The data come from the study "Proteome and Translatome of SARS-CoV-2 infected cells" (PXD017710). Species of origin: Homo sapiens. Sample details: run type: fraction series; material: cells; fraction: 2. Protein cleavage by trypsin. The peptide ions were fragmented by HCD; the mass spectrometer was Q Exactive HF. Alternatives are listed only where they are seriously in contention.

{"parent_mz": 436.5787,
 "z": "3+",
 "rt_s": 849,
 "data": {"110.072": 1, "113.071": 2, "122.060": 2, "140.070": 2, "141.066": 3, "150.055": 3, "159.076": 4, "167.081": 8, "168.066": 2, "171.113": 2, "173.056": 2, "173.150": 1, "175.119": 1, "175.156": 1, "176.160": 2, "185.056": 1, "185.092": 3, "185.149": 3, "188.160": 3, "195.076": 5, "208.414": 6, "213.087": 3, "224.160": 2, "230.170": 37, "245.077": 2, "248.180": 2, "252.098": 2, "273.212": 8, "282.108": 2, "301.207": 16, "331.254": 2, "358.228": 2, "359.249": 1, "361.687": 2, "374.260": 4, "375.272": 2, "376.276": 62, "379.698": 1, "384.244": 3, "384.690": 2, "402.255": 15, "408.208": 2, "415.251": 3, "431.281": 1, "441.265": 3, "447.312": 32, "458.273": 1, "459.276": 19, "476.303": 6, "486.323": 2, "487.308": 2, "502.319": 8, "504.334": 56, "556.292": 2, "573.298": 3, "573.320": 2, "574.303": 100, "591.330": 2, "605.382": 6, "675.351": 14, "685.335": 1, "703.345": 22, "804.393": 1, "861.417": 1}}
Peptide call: [TMT6plex]-ATGDETGAK[TMT6plex]
Assignment confidence: confident, 99%
Elemental formula: C49[13C]8H96N12[15N]2O20
Calculated monoisotopic mass: 1306.7134 Da
Mass error: +0.6 ppm
Matched intensity: 82%
Backbone bonds with an ion: 8 of 8
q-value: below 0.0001
Source protein: Small ribosomal subunit protein eS1 (RPS3A, P61247)
Neutral mass: 1306.714 Da
Interpreted peaks: {"y1": 376.276, "y2": 447.312, "y2^2": 224.160, "y3": 504.334, "y4": 605.382, "b1": 301.207, "b2": 402.255, "b3": 459.276, "b4": 574.303, "b5": 703.345, "b6": 804.393, "b7": 861.417, "y1-17": 359.249, "y3-18": 486.323, "y3-17": 487.308, "b2-18": 384.244, "b3-18": 441.265, "b4-18": 556.292, "b5-18": 685.335, "a1": 273.212, "a2": 374.260, "a3": 431.281, "a5": 675.351, "internal TG-18": 141.066, "internal TG": 159.076, "internal GD": 173.056, "internal DE": 245.077, "tag ion": 230.170}